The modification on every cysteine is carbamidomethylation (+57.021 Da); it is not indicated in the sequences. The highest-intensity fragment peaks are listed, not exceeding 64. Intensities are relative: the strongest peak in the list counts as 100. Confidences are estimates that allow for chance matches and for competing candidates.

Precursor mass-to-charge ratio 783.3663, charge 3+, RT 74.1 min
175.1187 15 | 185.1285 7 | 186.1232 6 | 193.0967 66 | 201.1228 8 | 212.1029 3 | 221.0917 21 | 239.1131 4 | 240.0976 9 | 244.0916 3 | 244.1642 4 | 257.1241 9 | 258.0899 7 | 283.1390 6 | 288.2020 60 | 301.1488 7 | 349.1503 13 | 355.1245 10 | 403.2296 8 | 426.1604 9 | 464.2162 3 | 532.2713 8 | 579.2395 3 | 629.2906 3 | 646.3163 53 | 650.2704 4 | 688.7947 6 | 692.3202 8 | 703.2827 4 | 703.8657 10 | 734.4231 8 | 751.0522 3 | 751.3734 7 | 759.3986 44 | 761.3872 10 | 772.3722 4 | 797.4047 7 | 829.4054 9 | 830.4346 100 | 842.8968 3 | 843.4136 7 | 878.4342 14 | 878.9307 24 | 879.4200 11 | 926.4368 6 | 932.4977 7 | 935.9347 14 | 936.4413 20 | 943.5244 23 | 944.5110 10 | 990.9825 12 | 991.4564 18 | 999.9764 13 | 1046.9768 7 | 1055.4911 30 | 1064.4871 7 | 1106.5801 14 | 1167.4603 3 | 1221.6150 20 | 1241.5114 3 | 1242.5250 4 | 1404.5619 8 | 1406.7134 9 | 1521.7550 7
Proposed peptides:
* GYQQDAYDGKDYIALNEDLR at M+1 | fairly high, 90%
Modifications: none; Chemical formula: C102H151N27O37; Calculated mass: 2346.0764 Da; Explained intensity: 79%; Neutral mass: 2347.077 Da (M+1 peak); Order not fixed by the main ion series: G1-Y2, A6-Y7, G9-K10
Fragment matches: 175.1187 y1 | 185.1285 int IA | 186.1232 int GK | 193.0967 a2 | 221.0917 b2 | 244.0916 int QD | 257.1241 int QQ | 288.2020 y2 | 301.1488 int DGK | 349.1503 b3 | 403.2296 y3 | 464.2162 int YDGK | 532.2713 y4 | 629.2906 y5-NH3 | 646.3163 y5 | 703.8657 y12^2 | 759.3986 y6 | 761.3872 y13^2 | 830.4346 y7 | 878.4342 y15^2 | 878.9307 y15^2 13C | 935.9347 y16^2 | 936.4413 y16^2 13C | 943.5244 y8 | 990.9825 y17-H2O^2 | 991.4564 y17-NH3^2 | 999.9764 y17^2 | 1055.4911 y18-NH3^2 | 1106.5801 y9 | 1221.6150 y10 | 1241.5114 b11 | 1242.5250 b11 13C | 1404.5619 b12 | 1406.7134 y12 | 1521.7550 y13

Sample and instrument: Sampled organism(s): Homo sapiens. Recorded for this sample: material: colon mucosal biopsy (sigmoid colon); clinical group: healthy; treatment: snap frozen; time: 0 min before stabilization; method: label-free nanoLC-MS/MS, Q Exactive Plus, positive HCD. Peptides were fragmented with HCD.